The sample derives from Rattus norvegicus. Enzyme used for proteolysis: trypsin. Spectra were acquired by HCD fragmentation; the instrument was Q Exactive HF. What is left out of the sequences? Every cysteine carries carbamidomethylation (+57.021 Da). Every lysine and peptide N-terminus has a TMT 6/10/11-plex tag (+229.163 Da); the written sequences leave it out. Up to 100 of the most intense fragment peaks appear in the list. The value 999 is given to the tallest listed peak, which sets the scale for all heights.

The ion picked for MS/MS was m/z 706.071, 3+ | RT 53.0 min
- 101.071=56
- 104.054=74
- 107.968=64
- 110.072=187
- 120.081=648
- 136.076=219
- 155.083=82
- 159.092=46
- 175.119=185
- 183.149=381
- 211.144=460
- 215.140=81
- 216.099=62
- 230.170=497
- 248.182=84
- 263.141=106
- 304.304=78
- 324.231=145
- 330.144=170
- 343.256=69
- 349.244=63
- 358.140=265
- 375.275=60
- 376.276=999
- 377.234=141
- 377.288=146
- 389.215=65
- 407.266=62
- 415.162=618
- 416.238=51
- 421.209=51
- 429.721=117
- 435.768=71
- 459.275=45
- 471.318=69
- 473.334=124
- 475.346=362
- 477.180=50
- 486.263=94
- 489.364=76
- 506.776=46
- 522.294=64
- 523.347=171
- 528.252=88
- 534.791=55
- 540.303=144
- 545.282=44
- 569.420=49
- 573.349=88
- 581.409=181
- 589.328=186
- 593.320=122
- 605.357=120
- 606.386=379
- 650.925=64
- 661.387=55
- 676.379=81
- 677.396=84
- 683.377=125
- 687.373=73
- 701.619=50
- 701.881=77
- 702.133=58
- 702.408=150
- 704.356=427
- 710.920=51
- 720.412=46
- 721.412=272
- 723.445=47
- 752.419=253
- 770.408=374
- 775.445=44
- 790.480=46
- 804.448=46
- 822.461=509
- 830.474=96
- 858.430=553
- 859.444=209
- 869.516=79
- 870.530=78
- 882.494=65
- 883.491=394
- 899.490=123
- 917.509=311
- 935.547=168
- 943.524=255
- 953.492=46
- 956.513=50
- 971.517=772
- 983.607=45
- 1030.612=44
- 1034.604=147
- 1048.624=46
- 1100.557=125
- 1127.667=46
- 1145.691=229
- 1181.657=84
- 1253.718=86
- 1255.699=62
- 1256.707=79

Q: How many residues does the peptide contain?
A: 15 residues in total.

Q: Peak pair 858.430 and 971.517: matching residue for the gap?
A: The interval measures 113.087 and matches leucine or isoleucine (L/I), residue mass 113.084.

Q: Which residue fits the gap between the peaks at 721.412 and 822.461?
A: A difference of 101.049 is observed; it matches threonine (T), residue mass 101.048.

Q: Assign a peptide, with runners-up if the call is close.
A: WSSNPGLPLLTDMVK
Certainty: confident
Alternative assignments: nothing close

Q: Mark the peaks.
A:
104.054	imm. M
159.092	imm. W
230.170	intact tag
324.231	internal LPL
376.276	y1
459.275	y6-H2O++
475.346	y2
540.303	internal PLLTD
573.349	y8++
606.386	y3
704.356	b4
721.412	y4
804.448	y5-H2O
822.461	y5
858.430	b6
935.547	y6
943.524	a7
971.517	b7
1030.612	y7-H2O
1048.624	y7
1127.667	y8-H2O
1145.691	y8
1181.657	b9